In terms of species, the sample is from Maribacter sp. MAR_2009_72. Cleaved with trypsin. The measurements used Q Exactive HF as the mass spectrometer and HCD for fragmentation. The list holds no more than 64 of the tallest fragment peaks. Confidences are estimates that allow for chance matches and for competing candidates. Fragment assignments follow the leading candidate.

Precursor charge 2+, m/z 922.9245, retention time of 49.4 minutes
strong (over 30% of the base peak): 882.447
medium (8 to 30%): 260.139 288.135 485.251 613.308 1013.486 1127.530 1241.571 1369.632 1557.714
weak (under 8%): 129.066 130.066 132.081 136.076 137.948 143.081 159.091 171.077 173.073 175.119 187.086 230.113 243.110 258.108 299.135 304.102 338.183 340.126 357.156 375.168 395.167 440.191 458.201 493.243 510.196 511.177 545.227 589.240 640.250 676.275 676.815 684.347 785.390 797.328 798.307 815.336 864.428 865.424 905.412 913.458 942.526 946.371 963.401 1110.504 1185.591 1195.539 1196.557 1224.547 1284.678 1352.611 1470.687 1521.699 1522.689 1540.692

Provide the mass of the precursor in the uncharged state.
1843.834 Da, the result of (m/z minus 1.00728) times 2.

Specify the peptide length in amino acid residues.
It has 15 residues.

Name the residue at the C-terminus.
Arginine, i.e. R.

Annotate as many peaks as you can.
y1+ +R at 175.119 | y2+ +Y at 338.183 | y3+ +F at 485.251 | y4+ +Q at 613.308 | y5+ +A at 684.347 | y6+ +T at 785.390 | y7+ +P at 882.447 | y8+ +M at 1013.486 | y9+ +N at 1127.530 | y10+ +N at 1241.571 | y11+ +Q at 1369.632 | y12+ +T at 1470.687 | y13+ +S at 1557.714 | b2+ +TW at 288.135 | b3+ +S at 375.168 | b8+ at 963.401 | y7-NH3+ at 865.424 | y9-NH3+ at 1110.504 | y10-NH3+ at 1224.547 | y11-NH3+ at 1352.611 | y13-NH3+ at 1540.692 | b3-H2O+ at 357.156 | b4-H2O+ at 458.201 | b7-NH3+ at 815.336 | b8-NH3+ at 946.371 | a2+ at 260.139 | internal TQ at 230.113 | internal QN at 243.110 | immonium Y at 136.076 | immonium W at 159.091

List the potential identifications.
TWSTQNNMPTAQFYR
Match probability: 0.99

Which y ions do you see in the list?
y1, y2, y3, y4, y5, y6, y7, y8, y9, y10, y11, y12 and y13.